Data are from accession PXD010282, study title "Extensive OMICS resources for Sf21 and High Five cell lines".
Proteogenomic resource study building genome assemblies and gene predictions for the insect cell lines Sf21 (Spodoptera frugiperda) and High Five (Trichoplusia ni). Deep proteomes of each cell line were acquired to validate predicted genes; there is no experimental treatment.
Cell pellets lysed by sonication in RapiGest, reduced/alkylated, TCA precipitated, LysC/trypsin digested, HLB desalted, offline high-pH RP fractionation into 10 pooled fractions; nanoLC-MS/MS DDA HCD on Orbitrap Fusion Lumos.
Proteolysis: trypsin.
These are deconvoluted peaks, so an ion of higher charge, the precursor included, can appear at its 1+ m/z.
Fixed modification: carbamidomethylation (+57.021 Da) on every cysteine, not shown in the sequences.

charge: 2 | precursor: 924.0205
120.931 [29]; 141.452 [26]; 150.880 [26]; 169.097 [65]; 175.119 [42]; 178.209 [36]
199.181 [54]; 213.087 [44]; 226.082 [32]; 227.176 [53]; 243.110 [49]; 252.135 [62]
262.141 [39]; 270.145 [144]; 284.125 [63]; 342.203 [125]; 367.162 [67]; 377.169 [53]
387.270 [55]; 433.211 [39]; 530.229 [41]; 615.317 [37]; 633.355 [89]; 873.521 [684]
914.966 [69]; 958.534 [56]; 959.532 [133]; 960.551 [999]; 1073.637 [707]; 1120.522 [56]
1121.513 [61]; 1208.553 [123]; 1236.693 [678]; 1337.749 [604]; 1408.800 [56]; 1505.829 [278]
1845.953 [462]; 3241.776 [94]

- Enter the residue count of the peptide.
  Peptide length = 16 residues.

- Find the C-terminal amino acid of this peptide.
  R, arginine.

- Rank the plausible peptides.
  1. LLDPATYLSPFLEVIR: almost certain

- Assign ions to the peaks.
  int PA	169.097
y1	175.119
a2	199.181
int DP	213.087
b2	227.176
int PAT-H2O	252.135
int PAT	270.145
int DPA	284.125
b3	342.203
y3	387.270
int PATY	433.211
y7	873.521
y8	960.551
y9	1073.637
y10	1236.693
y11	1337.749
y13	1505.829

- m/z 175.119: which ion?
  m/z 175.119: y1, the last residue (R), charge 1+.